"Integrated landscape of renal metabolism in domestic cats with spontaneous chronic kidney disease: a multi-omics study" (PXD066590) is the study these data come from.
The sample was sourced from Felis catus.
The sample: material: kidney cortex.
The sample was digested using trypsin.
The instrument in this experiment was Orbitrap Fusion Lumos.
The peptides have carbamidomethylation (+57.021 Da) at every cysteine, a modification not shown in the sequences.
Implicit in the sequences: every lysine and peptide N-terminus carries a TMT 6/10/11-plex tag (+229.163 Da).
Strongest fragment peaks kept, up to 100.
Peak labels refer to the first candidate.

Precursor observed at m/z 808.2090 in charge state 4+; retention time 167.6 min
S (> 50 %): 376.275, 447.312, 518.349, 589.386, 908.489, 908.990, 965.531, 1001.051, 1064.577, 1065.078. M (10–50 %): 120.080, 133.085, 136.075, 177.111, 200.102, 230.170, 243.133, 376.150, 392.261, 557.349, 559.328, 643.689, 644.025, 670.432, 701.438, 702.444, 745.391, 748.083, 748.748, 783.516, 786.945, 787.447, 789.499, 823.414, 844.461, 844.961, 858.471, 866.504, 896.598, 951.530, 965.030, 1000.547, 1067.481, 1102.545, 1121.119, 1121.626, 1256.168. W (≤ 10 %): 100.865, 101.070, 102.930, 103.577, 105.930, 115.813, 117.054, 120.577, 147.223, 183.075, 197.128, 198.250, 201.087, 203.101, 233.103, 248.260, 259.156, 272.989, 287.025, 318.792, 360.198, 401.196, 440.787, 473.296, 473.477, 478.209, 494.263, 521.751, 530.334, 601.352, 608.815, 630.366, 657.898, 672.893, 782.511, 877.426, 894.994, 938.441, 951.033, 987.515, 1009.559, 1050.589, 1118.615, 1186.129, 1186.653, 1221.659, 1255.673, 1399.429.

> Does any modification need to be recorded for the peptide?
No modifications to list.

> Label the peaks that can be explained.
y1 +K = 376.275; y2 +A = 447.312; y3 +A = 518.349; y4 +A = 589.386; y6 +SL = 789.499; b3 +SLE = 559.328; b4 +A = 630.366; b5 +D = 745.391; b6 +L = 858.471; b7 +E = 987.515; b8 +D = 1102.545; b10(2+) +LK = 786.945; b11(2+) +D = 844.461; b12(2+) +Q = 908.489; b13(2+) +I = 965.030; b14(2+) +A = 1000.547; b15(2+) +Q = 1064.577; b16(2+) +L = 1121.119; b19-H2O(2+) = 1255.673; b19-NH3(2+) = 1256.168; int. KDQ = 601.352; immonium Q = 101.070; cleaved tag = 230.170; b10(2+) M+1 = 787.447; b11(2+) M+1 = 844.961; b12(2+) M+1 = 908.990; b13(2+) M+1 = 965.531; b14(2+) M+1 = 1001.051; b15(2+) M+1 = 1065.078; b16(2+) M+1 = 1121.626

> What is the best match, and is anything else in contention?
* SLEADLEDLKDQIAQLEASLAAAK - 99%